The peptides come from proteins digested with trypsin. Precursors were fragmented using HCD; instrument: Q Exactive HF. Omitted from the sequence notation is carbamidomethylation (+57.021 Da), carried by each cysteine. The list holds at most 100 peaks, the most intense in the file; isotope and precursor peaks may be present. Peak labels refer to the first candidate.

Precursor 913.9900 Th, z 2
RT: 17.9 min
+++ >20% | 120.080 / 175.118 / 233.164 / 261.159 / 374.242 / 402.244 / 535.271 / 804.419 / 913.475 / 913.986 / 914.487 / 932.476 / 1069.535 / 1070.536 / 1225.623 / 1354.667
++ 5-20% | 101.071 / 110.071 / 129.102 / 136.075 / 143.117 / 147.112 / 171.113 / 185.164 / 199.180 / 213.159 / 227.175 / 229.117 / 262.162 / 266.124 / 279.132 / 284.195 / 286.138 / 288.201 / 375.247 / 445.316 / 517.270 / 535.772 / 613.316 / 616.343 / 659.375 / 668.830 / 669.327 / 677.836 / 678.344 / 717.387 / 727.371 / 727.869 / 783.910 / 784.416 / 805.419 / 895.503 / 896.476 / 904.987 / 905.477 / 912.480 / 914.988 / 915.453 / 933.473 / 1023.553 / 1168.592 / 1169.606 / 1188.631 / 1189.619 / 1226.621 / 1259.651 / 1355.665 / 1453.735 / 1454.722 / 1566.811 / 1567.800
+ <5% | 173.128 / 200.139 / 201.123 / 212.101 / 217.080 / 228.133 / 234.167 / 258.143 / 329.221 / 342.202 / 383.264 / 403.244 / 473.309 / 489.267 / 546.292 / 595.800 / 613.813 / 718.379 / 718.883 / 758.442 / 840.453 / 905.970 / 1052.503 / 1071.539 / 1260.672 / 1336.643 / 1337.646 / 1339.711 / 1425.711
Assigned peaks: 175.118 is y1 +R | 288.201 is y2 +L | 402.244 is y3 +N | 517.270 is y4 +D | 616.343 is y5 +V | 717.387 is y6 +T | 804.419 is y7 +S | 932.476 is y8 +Q | 1069.535 is y9 +H | 535.271 is y9++ | 1168.592 is y10 +V | 1225.623 is y11 +G | 613.316 is y11++ | 1354.667 is y12 +E | 677.836 is y12++ | 1453.735 is y13 +V | 727.371 is y13++ | 1566.811 is y14 +L | 783.910 is y14++ | 840.453 is y15++ +L | 261.159 is b2 +FL | 374.242 is b3 +L | 473.309 is b4 +V | 659.375 is b6 +EG | 758.442 is b7 +V | 895.503 is b8 +H | 1023.553 is b9 +Q | 1052.503 is y9-NH3 | 1337.646 is y12-NH3 | 668.830 is y12-H2O++ | 233.164 is a2 | 445.316 is a4 | 904.987 is precursor-H2O++ | 905.477 is precursor-NH3++ | 913.986 is precursor++ | 173.128 is TV-CO internal | 185.164 is LV-CO internal | 199.180 is LL-CO internal | 200.139 is NL-CO internal | 201.123 is TV internal | 213.159 is LV internal | 227.175 is LL internal | 228.133 is NL internal | 229.117 is VE internal | 266.124 is HQ internal | 286.138 is VEG internal | 342.202 is LVE internal | 101.071 is immonium Q | 110.071 is immonium H | 120.080 is immonium F | 234.167 is a2 M+1 | 262.162 is b2 M+1 | 375.247 is b3 M+1 | 403.244 is y3 M+1 | 535.772 is y9++ M+1 | 613.813 is y11++ M+1 | 669.327 is y12-H2O++ M+1 | 678.344 is y12++ M+1 | 727.869 is y13++ M+1 | 784.416 is y14++ M+1 | 805.419 is y7 M+1 | 914.487 is precursor++ M+1 | 914.988 is precursor++ M+2 | 933.473 is y8 M+1 | 1070.536 is y9 M+1 | 1071.539 is y9 M+2 | 1169.606 is y10 M+1 | 1226.621 is y11 M+1 | 1355.665 is y12 M+1
Ranking:
#1 FLLVEGVHQSTVDNLR, probability 99%
Chemical formula: C81H131N23O25 | Calculated monoisotopic mass: 1825.9686 Da | Bonds covered: 15 of 15 | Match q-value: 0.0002 | Precursor neutral mass: 1825.965 Da